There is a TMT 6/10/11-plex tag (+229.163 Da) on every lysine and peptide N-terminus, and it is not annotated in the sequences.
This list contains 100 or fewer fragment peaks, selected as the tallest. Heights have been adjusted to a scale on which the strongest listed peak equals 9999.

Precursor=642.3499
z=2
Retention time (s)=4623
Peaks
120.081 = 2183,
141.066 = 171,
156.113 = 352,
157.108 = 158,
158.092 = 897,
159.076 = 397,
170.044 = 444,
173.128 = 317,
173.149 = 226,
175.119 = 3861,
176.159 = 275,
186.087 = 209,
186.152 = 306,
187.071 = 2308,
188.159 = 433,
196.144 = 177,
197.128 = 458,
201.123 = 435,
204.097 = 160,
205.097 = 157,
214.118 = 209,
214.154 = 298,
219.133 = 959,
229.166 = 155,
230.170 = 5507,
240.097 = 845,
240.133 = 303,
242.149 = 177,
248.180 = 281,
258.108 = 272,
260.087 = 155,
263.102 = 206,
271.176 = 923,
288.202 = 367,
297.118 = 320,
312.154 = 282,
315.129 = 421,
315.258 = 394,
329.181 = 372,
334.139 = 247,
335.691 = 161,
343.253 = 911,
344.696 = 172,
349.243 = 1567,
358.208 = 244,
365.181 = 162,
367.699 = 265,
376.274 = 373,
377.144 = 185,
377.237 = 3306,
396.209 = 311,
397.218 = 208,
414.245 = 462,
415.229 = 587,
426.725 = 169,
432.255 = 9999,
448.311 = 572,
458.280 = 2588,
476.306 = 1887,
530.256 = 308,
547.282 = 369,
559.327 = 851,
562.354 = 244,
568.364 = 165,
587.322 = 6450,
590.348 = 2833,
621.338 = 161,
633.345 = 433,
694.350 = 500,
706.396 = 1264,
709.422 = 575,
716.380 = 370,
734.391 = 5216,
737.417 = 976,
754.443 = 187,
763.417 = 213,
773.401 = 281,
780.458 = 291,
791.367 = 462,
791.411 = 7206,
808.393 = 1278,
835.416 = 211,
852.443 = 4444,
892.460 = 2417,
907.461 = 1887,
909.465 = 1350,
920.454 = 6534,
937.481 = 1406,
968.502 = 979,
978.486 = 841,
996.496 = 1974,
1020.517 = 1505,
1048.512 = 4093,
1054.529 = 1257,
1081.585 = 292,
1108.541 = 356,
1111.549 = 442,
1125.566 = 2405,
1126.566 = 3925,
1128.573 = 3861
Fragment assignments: 175.119: y1 +R; 288.202: y2 +L; 432.255: y4 +GS; 547.282: y5 +D; 694.350: y6 +F; 808.393: y7 +N; 907.461: y8 +V; 377.237: b1 +F; 476.306: b2 +V; 590.348: b3 +N; 737.417: b4 +F; 852.443: b5 +D; 909.465: b6 +G; 996.496: b7 +S; 157.108: y1-H2O; 158.092: y1-NH3; 271.176: y2-NH3; 358.208: y3-NH3; 414.245: y4-H2O; 415.229: y4-NH3; 530.256: y5-NH3; 791.367: y7-NH3; 835.416: b5-NH3; 978.486: b7-H2O; 349.243: a1; 448.311: a2; 562.354: a3; 709.422: a4; 968.502: a7; 633.345: prec-H2O^2; 260.087: DGS internal; 377.144: NFD internal; 120.081: imm F; 230.170: whole tag
Matches:
  FVNFDGSLR, probability 99%
Chemical formula: C56[13C]4H91N14[15N]O16; Monoisotopic mass: 1282.6873 Da; Error: -1.6 ppm; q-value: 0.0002; Source protein: Acyl-coenzyme A oxidase 1 (Acox1, Q7KML2); Location: 477-485

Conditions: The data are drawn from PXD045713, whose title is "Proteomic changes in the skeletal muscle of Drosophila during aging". The biological material was derived from Drosophila melanogaster. Sample details: run type: fraction series; strain: w1118; material: thorax (skeletal muscle), male; mixed conditions: age 1 week and 8 weeks; fraction: 5. The proteins had been digested by trypsin. Fragmentation by HCD; spectra measured on Orbitrap Fusion.